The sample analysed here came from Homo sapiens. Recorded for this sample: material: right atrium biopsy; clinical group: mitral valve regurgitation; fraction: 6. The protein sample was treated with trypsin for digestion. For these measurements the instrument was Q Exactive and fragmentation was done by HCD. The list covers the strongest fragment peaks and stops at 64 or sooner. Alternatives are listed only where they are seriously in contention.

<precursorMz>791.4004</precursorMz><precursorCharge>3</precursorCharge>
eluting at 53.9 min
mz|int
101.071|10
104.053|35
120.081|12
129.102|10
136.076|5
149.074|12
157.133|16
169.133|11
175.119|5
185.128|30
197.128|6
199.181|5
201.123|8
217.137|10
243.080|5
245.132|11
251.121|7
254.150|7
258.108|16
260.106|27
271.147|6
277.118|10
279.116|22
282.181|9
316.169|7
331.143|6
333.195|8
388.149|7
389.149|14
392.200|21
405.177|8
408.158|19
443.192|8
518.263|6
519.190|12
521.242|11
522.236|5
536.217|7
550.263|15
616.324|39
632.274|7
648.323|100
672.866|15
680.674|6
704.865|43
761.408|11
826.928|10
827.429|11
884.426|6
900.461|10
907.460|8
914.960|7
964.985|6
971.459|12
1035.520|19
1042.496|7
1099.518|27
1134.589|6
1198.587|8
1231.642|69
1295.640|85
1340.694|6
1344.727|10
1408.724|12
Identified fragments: 101.071 -> imm(Q); 104.053 -> imm(M); 120.081 -> imm(F); 157.133 -> a2+; 169.133 -> int(PV-CO); 175.119 -> y1+; 185.128 -> b2+; 197.128 -> int(PV); 217.137 -> int(MI-CO); 245.132 -> int(MI); 251.121 -> int(FM-CO); 254.150 -> int(PVG); 258.108 -> int(QE); 260.106 -> int(MQ); 277.118 -> int(EF); 279.116 -> int(FM); 316.169 -> b3+; 331.143 -> int(AMQ); 389.149 -> int(MQE); 392.200 -> int(FMI); 405.177 -> int(QEF); 408.158 -> int(EFM); 518.263 -> y10-CH4SO++; 521.242 -> int(EFMI); 522.236 -> y4+; 536.217 -> int(MQEF); 550.263 -> y10++; 616.324 -> y12-CH4SO++; 648.323 -> y12++; 672.866 -> y13-CH4SO++; 704.865 -> y13++; 761.408 -> y14++; 826.928 -> y15++; 827.429 -> y15++ M+1; 884.426 -> y7+; 900.461 -> y16++; 907.460 -> y8-CH4SO+; 964.985 -> y17++; 971.459 -> y8+; 1035.520 -> y10-CH4SO+; 1042.496 -> y9+; 1099.518 -> y10+; 1134.589 -> y11-CH4SO+; 1198.587 -> y11+; 1231.642 -> y12-CH4SO+; 1295.640 -> y12+; 1344.727 -> y13-CH4SO+; 1408.724 -> y13+
Peptide call: LAMQEFMILPVGASSFKEAM(+15.99)R - very high
Formula: C105H170N26O30S3
Theoretical neutral mass: 2371.1738 Da
Precursor mass error: +2.3 ppm
Matched intensity: 88%
Cleavages seen: 15 of 20
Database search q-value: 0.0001
Source protein: Beta-enolase (ENO3, P13929)
Taxon: Homo sapiens
Measured neutral mass: 2371.179 Da